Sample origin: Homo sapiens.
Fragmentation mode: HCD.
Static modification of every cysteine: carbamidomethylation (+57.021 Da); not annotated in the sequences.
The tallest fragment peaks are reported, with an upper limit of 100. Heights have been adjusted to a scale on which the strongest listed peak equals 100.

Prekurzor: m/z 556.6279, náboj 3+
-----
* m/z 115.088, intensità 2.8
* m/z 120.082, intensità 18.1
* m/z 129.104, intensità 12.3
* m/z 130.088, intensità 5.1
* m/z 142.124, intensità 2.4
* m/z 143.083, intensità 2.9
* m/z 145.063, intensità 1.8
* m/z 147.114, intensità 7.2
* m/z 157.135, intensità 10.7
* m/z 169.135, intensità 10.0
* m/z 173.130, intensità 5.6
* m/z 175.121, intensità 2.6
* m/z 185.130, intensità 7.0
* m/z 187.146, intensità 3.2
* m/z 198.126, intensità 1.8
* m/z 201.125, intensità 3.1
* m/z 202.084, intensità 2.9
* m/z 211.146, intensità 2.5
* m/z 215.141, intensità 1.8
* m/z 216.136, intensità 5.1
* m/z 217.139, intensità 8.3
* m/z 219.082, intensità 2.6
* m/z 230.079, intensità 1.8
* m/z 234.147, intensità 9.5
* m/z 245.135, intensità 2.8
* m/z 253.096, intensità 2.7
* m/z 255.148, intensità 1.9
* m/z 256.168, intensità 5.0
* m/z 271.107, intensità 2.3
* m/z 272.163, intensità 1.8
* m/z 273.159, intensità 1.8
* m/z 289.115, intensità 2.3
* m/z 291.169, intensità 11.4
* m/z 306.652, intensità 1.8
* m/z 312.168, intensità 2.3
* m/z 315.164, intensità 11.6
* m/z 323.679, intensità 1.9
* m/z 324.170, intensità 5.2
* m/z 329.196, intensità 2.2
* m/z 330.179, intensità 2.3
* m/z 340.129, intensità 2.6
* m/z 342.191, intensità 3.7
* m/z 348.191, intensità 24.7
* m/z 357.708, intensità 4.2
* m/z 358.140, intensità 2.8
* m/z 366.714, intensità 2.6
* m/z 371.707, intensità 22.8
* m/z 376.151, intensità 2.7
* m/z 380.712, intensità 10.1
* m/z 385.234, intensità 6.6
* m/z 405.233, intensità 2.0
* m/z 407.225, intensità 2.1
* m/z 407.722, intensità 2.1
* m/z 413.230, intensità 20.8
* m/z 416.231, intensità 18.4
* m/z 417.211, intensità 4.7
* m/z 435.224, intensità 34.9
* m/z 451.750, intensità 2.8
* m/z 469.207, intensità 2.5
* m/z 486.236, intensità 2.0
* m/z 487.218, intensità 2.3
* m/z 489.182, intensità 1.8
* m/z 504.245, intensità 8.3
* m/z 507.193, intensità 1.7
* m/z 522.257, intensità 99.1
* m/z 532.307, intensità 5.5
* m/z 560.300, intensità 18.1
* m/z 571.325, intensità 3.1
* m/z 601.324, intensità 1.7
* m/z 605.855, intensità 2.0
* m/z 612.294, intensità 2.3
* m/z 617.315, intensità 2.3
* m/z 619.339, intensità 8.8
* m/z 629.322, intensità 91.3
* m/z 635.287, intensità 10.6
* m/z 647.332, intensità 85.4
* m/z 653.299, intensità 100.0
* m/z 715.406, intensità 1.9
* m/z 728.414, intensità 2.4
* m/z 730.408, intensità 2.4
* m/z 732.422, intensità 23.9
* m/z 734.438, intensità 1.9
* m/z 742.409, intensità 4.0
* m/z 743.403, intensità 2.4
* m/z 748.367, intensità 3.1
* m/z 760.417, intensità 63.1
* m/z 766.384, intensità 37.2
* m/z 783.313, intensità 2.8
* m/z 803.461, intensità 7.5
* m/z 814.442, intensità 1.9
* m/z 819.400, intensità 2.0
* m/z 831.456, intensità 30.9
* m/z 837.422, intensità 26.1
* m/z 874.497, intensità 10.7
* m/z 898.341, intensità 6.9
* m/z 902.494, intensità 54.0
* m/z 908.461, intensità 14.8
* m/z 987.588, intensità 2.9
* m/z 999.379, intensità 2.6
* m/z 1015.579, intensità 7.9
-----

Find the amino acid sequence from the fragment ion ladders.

The precursor appears at m/z 556.6279 with charge 3+; its neutral mass is 1666.862 Da.

y ladder, starting at 19.018 for water plus a proton, read from the C-terminus:
y1 147.114: +128.096 = K
y2 234.147: +87.033 = S
y3 291.169: +57.022 = G
y4 348.191: +57.022 = G
y5 435.224: +87.033 = S
y6 522.257: +87.033 = S
y7 653.299: +131.042 = M
y8 766.384: +113.085 = L/I
y9 837.422: +71.038 = A
y10 908.461: +71.039 = A
How far from the last y ion to MH+? 759.41 = a stretch that the mass alone does not identify

b-ion series, N-terminus onward, starting at 1.007 (a proton):
b? 342.191: +341.184 = a stretch that the mass alone does not identify
b? 413.230: +71.039 = A
b? 560.300: +147.070 = F
b? 647.332: +87.032 = S
b? 760.417: +113.085 = L/I
b? 831.456: +71.039 = A
b? 902.494: +71.038 = A
b? 1015.579: +113.085 = L/I

Partial sequence: [gap 341.184]AFSLAALMSSGGSK. I and L are not distinguished.

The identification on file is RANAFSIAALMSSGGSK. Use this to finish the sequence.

341.184 Da is RAN, whose residues add up to 341.181.
Peptide mass: 1666.846 Da (calculated).

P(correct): 99%
Annotation:
115.088  int. AA-CO
120.082  immonium F
129.104  y1-H2O
130.088  y1-NH3
143.083  int. AA
145.063  int. SG
147.114  y1
157.135  int. IA-CO
173.130  int. SI-CO
185.130  int. IA
201.125  int. SI
202.084  int. SGG
216.136  y2-H2O
217.139  int. LM-CO
219.082  int. MS
234.147  y2
245.135  int. LM
256.168  int. IAA
272.163  int. SIA
273.159  y3-H2O
289.115  int. SSGG
291.169  y3
315.164  b6-H2O++
324.170  b6++
330.179  y4-H2O
342.191  b3
348.191  y4
371.707  b7-H2O++
380.712  b7++
385.234  a4
407.225  b8-H2O++
407.722  b8-NH3++
413.230  b4
416.231  b8++
417.211  y5-H2O
435.224  y5
451.750  b9++
504.245  y6-H2O
522.257  y6
532.307  a5
560.300  b5
619.339  a6
629.322  b6-H2O
635.287  y7-H2O
647.332  b6
653.299  y7
732.422  a7
742.409  b7-H2O
748.367  y8-H2O
760.417  b7
766.384  y8
803.461  a8
831.456  b8
837.422  y9
874.497  a9
902.494  b9
908.461  y10
987.588  a10
1015.579  b10